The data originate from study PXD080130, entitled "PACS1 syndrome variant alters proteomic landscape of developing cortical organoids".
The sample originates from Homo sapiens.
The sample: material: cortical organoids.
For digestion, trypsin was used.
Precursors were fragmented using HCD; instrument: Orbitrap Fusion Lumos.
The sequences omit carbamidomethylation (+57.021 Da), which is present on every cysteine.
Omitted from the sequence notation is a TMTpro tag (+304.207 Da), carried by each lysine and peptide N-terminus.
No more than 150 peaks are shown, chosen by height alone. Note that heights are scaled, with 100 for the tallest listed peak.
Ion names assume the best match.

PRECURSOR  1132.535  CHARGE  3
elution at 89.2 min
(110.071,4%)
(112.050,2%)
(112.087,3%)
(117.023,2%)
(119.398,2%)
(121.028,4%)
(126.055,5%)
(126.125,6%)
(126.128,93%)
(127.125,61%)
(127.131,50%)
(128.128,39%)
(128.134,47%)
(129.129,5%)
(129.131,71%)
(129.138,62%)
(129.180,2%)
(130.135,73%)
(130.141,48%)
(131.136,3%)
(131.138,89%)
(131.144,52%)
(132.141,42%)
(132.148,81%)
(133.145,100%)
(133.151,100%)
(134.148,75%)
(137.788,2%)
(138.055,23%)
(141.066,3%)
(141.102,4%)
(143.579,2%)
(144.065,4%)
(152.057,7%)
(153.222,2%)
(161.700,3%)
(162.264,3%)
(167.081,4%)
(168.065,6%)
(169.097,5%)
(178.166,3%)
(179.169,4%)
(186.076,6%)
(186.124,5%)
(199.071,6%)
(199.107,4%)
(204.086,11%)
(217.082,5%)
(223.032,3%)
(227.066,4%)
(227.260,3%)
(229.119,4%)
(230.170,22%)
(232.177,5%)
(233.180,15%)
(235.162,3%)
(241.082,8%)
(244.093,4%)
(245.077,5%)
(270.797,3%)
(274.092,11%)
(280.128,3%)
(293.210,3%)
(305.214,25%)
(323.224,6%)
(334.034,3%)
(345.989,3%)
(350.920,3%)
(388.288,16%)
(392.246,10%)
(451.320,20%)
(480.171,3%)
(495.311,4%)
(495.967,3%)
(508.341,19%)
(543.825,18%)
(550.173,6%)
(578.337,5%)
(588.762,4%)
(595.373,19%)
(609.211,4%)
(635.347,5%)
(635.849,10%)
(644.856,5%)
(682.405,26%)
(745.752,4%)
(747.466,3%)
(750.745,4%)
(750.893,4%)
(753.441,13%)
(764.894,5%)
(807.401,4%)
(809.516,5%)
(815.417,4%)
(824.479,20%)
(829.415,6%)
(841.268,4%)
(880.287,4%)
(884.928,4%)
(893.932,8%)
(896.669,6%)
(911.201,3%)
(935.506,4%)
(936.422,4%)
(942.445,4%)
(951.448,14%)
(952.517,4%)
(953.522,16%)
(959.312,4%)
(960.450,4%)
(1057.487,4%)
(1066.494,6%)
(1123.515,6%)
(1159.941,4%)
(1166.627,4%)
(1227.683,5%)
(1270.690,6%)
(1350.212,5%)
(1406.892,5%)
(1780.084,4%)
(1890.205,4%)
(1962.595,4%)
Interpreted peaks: reporter ion (126.13) | reporter ion (126.13) | reporter ion (127.13) | reporter ion (127.13) | reporter ion (128.13) | reporter ion (128.13) | reporter ion (129.13) | reporter ion (129.13) | reporter ion (129.14) | reporter ion (130.14) | reporter ion (130.14) | reporter ion (131.14) | reporter ion (131.14) | reporter ion (131.14) | reporter ion (132.14) | reporter ion (132.15) | reporter ion (133.15) | reporter ion (133.15) | reporter ion (134.15) | cleaved tag (305.21) | b1 (392.25) | y1 (451.32) | y2 (508.34) | b4^2 (543.83) | y3 (595.37) | b6-H3PO4^2 (635.85) | y4 (682.41) | y5 (753.44) | b8-H3PO4^2 (764.89) | y6 (824.48) | b9-H3PO4^2 (829.42) | b10-H3PO4^2 (893.93) | y7-H2O (935.51) | b11-H3PO4^2 (951.45) | y7 (953.52) | b13-H3PO4^2 (1066.49) | b14-H3PO4^2 (1123.52) | y9 (1166.63) | b6-H3PO4 (1270.69)
Sequences that fit:
1. SKFDS(+79.97)DEEEEDTENVEAASSGK (very strong, 99%)
PTMs: phosphorylation on S5
Chemical formula: C120[13C]21H223N28[15N]6O59P
Share of listed intensity explained: 77%
Cleavages seen: 10 of 21
Protein match: Arginine/serine-rich protein PNISR (PNISR, Q8TF01)